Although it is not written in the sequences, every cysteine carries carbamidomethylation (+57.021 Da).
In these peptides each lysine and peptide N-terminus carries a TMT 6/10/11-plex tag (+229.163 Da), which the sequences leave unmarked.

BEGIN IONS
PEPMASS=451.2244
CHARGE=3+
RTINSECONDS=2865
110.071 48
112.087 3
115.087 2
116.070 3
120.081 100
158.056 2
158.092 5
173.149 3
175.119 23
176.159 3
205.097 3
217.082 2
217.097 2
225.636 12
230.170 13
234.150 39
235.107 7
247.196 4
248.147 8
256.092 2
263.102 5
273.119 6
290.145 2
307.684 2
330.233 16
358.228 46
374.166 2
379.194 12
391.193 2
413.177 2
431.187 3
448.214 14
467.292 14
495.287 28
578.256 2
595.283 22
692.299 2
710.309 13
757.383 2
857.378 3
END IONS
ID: QHFDFGTDR [99%]
Modified residues: only the fixed ones
Theoretical neutral mass: 1350.6520 Da
Explained intensity: 84%
Bond coverage: 8 of 8
Measured neutral mass: 1350.651 Da
Order not fixed by the main ion series: none
Peaks accounted for: {"175.119": "y1", "290.145": "y2", "391.193": "y3", "448.214": "y4", "595.283": "y5", "710.309": "y6", "857.378": "y7", "358.228": "b1", "495.287": "b2", "248.147": "b2++", "757.383": "b4", "379.194": "b4++", "158.092": "y1-NH3", "273.119": "y2-NH3", "374.166": "y3-NH3", "431.187": "y4-NH3", "578.256": "y5-NH3", "692.299": "y6-H2O", "330.233": "a1", "467.292": "a2", "205.097": "int FG", "217.082": "int TD", "235.107": "int FD-CO", "263.102": "int FD", "110.071": "imm(H)", "112.087": "imm(R-NH3)", "120.081": "imm(F)", "230.170": "cleaved tag"}

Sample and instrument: The analysed material came from Drosophila melanogaster. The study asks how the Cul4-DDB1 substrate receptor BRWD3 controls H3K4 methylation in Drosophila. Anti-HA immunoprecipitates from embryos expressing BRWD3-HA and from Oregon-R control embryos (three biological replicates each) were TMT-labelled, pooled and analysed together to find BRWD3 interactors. Sample conditions: material: embryos; time: 18-24 h after egg laying; extract: anti-HA immunoprecipitation; mixed conditions: BRWD3-HA IP and Oregon-R control IP, 3 replicates each. For digestion, trypsin was used. Instrument used: Orbitrap Fusion. Fragmentation used: HCD.